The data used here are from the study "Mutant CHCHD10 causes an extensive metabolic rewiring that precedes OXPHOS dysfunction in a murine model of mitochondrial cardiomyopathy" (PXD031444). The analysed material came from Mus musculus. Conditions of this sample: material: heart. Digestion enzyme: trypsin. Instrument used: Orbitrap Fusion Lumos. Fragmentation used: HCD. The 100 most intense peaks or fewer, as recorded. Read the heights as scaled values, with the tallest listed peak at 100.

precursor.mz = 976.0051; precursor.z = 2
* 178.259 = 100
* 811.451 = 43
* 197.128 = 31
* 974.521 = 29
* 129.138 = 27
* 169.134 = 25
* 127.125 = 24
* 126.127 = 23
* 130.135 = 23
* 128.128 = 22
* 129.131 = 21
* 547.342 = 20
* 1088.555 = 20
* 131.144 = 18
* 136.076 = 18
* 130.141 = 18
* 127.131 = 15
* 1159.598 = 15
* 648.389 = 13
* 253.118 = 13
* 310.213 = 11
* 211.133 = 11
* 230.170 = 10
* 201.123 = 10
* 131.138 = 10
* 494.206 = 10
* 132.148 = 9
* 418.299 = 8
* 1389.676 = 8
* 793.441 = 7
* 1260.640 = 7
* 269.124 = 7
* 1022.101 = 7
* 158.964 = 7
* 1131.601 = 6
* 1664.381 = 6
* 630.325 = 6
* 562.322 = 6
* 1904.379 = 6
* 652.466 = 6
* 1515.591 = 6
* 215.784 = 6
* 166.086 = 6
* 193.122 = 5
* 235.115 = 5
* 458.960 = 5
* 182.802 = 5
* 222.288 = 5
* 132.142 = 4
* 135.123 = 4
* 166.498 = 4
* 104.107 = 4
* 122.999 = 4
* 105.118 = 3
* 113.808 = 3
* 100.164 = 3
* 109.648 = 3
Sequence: (tmtpro)-LETYYNATEPVISF [very high, 99%]
Modified residues: a TMTpro tag on the N-terminus; Formula: C85[13C]7H136N16[15N]2O28; Monoisotopic mass: 1949.9947 Da; Precursor error: +0.5 ppm; Share of listed intensity explained: 55%; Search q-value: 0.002; From protein: Adenylate kinase isoenzyme 1 (Ak1, Q9R0Y5); Protein positions: 150-163; Taxon: Mus musculus; Observed mass: 1949.996 Da; Termini: one end was not made by the enzyme; Order taken from the database: Y5-N6, P10-I12
Ions assigned: 166.086 y1 +F | 253.118 y2 +S | 562.322 y5 +PVI | 418.299 b1 +(tmtpro)-L | 547.342 b2 +E | 648.389 b3 +T | 811.451 b4 +Y | 1088.555 b6 +YN | 1159.598 b7 +A | 1260.640 b8 +T | 1389.676 b9 +E | 793.441 b4-H2O | 1131.601 a7 | 310.213 int PVI | 136.076 imm(Y) | 126.127 reporter ion | 127.125 reporter ion | 127.131 reporter ion | 128.128 reporter ion | 129.131 reporter ion | 129.138 reporter ion | 130.135 reporter ion | 130.141 reporter ion | 131.138 reporter ion | 131.144 reporter ion | 132.142 reporter ion | 132.148 reporter ion